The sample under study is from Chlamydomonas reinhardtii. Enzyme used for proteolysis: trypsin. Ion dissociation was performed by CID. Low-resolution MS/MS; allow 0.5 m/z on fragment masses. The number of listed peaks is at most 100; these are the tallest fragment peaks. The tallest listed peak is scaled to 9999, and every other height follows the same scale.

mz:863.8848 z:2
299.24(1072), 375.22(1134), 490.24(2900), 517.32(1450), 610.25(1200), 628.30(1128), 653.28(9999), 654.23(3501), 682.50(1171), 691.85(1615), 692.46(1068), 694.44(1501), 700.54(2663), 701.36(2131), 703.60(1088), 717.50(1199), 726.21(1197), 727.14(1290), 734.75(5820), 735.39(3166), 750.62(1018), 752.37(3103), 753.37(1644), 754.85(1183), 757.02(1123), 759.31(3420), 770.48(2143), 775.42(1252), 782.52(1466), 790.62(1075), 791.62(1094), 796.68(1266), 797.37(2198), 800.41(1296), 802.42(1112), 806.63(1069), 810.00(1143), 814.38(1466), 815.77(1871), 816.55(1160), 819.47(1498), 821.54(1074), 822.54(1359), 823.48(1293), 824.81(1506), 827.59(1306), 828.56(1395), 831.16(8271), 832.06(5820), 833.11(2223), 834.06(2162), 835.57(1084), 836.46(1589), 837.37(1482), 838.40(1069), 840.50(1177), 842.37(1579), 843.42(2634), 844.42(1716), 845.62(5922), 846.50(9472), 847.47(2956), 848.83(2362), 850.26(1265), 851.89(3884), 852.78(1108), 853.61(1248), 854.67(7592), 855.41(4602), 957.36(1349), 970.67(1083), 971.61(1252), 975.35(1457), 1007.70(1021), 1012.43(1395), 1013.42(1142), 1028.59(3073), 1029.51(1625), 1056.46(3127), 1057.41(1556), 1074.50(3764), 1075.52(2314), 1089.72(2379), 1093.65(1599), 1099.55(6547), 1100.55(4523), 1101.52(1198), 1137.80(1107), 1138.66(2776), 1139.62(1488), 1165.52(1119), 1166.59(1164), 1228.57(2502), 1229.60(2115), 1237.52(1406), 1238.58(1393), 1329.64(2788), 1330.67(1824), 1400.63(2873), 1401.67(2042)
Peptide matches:
1. YYATESM[+15.9949]LVYDEAR (confidence 0.99)
Calculated mass: 1725.7556 Da | Source protein: Divinyl chlorophyllide a 8-vinyl-reductase, chloroplastic (CHLRE_01g042800v5, A8HMQ3) | Location: 360-373 | Precursor neutral mass: 1725.755 Da
Assigned peaks: 375.22 [y3], 490.24 [y4], 653.28 [y5], 752.37 [y6], 1012.43 [y8], 1099.55 [y9], 1228.57 [y10], 1329.64 [y11], 1400.63 [y12], 782.52 [y13++], 628.30 [b5], 975.35 [b8], 1074.50 [b9], 1237.52 [b10], 735.39 [y6-NH3], 610.25 [b5-H2O], 1056.46 [b9-H2O], 299.24 [a2], 854.67 [parent-H2O++], 654.23 [y5 13C], 753.37 [y6 13C], 1013.42 [y8 13C], 1057.41 [b9-H2O 13C], 1075.52 [b9 13C], 1100.55 [y9 13C], 1229.60 [y10 13C], 1330.67 [y11 13C], 1401.67 [y12 13C]